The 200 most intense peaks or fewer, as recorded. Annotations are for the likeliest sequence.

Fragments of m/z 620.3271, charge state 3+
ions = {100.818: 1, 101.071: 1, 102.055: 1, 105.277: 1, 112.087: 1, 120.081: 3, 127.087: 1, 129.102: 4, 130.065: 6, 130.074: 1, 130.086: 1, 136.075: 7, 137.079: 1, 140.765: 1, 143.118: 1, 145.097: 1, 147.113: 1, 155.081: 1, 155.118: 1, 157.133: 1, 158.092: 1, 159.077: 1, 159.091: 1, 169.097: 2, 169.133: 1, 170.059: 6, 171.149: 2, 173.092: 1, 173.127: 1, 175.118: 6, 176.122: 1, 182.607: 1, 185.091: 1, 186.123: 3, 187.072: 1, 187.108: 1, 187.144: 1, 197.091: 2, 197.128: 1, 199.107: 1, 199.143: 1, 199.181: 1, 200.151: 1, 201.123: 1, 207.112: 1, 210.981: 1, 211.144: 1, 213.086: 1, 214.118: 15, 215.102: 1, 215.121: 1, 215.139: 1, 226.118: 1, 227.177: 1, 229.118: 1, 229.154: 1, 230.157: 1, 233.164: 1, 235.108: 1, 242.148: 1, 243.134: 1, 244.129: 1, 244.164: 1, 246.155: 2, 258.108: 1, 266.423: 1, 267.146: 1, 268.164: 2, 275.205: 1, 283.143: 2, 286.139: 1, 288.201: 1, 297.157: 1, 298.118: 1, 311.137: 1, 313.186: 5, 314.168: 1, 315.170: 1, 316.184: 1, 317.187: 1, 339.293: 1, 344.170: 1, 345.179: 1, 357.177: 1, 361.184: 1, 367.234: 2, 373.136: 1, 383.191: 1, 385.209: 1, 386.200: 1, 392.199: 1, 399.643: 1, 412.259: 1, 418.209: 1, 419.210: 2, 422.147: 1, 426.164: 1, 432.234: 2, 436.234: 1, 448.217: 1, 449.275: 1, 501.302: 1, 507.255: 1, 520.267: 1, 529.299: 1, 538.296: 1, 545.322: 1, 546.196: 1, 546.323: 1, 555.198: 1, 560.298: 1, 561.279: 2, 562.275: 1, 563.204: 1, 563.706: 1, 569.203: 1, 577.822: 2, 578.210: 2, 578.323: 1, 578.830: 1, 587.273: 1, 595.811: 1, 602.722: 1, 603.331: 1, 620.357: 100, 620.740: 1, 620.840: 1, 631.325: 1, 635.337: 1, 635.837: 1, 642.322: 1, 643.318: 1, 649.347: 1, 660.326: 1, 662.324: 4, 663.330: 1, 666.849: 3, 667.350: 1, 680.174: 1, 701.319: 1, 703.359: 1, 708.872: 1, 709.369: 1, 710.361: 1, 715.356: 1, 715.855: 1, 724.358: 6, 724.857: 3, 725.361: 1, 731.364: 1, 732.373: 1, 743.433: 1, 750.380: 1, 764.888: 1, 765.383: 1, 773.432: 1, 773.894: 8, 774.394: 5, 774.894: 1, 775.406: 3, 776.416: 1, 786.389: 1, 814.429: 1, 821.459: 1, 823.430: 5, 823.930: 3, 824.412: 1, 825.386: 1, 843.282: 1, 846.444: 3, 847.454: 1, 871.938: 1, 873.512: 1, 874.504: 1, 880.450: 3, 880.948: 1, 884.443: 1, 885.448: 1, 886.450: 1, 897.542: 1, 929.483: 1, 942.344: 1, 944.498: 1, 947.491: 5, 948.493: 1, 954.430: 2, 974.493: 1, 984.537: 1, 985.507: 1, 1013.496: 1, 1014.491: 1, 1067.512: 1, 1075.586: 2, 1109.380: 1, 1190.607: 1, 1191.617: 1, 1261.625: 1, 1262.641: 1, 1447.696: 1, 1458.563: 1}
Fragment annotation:
mz,ion
214.12,b2
773.89,y14 2+
724.36,y13 2+
175.12,y1
823.43,y15 2+
774.39,y14 2+ isotope
947.49,y8
313.19,b3
662.32,y5
666.85,y12 2+
846.44,y7
880.45,y16 2+
724.86,y13 2+ isotope
823.93,y15 2+ isotope
186.12,a2
197.09,b2-NH3
561.28,y4
171.15,internal-VV-CO
1075.59,y9
432.23,y3
102.06,imm. E
1190.61,y10
880.95,y16 2+ isotope
667.35,y12 2+ isotope
538.30,y9 2+
631.33,y11 2+
948.49,y8 isotope
764.89,y14-H2O 2+
244.13,internal-DK
595.81,y10 2+
215.14,internal-LT
847.45,y7 isotope
715.86,y13-H2O 2+ isotope
173.09,internal-TA
215.10,internal-VD
715.36,y13-H2O 2+
258.11,internal-DAA
725.36,y13 2+ 2nd isotope
663.33,y5 isotope
1191.62,y10 isotope
159.08,internal-DA-CO
774.89,y14 2+ 2nd isotope
187.07,internal-DA
112.09,imm. R-NH3
215.12,b2 isotope
197.13,internal-LT-H2O
187.14,internal-LT-CO
929.48,y8-H2O
286.14,internal-VDA
158.09,y1-NH3
373.14,internal-DAAD
187.11,internal-VD-CO
765.38,y14-H2O 2+ isotope
155.08,internal-TA-H2O
871.94,y16-NH3 2+
176.12,y1 isotope
159.09,imm. W
199.14,internal-VV
357.18,internal-VDAA
814.43,y15-H2O 2+
314.17,internal-VVD
385.21,internal-VVDA
386.20,internal-AADK
145.10,internal-TA-CO
344.17,y2-NH3
Sequences that fit:
1. VNVVDAADKTALTEAWR (almost certain)
Formula: C81H131N23O27
Mass error: +0.5 ppm
Share of listed intensity explained: 36%
Cleavages seen: 14 of 16
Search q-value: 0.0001

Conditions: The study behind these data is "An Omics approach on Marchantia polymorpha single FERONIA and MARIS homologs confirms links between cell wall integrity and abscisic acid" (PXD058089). The sample analysed here came from Marchantia polymorpha. Thalli with rhizoids ground, urea/DTT extraction, chloroform-methanol precipitation, trypsin digest; pooled library SCX StageTip fractionation; EASY-nLC 1200 C18 nanoLC, Q Exactive Plus, data-dependent Top15 HCD. Recorded for this sample: run type: fraction series; material: thallus with rhizoids; pooled conditions: Tak-1, Tak-2, Mpfer-1, Mpmri-1; extract: strong cation exchange fractionation; fraction: SCX fraction 7. Enzyme used for proteolysis: trypsin. Note that the data were acquired on Q Exactive Plus with HCD fragmentation.